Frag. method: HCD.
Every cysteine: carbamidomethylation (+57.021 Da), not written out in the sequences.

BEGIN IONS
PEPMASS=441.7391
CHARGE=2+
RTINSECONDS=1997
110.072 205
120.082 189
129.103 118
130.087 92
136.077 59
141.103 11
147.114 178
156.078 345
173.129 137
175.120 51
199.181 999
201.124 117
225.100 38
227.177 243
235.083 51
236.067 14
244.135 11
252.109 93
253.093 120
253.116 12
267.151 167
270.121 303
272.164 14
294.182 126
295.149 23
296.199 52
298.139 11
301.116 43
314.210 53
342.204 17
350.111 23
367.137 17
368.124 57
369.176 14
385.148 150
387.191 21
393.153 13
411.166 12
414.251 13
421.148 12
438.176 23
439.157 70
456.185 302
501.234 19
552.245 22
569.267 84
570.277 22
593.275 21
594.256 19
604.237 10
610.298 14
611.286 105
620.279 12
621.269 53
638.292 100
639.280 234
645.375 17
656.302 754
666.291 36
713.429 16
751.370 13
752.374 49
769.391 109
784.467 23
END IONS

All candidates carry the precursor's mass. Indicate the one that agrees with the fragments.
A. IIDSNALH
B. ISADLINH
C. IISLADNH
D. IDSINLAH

C
Matched b and y fragment ions: 5 for A, 6 for B, 9 for C and 2 for D.

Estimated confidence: 99%
Fragment annotation: 199.18 is a2+; 656.30 is y6+; 156.08 is y1+; 270.12 is y2+; 456.19 is y4+; 227.18 is b2+; 639.28 is y6-NH3+; 110.07 is imm H; 385.15 is y3+; 173.13 is int IS-CO; 253.09 is y2-NH3+; 201.12 is int IS; 769.39 is y7+; 638.29 is y6-H2O+; 252.11 is y2-H2O+; 569.27 is y5+; 439.16 is y4-NH3+; 368.12 is y3-NH3+; 314.21 is b3+; 296.20 is b3-H2O+; 301.12 is int ADN; 438.18 is y4-H2O+; 552.25 is y5-NH3+; 387.19 is int SLAD; 367.14 is y3-H2O+; 272.16 is int SLA; 751.37 is y7-H2O+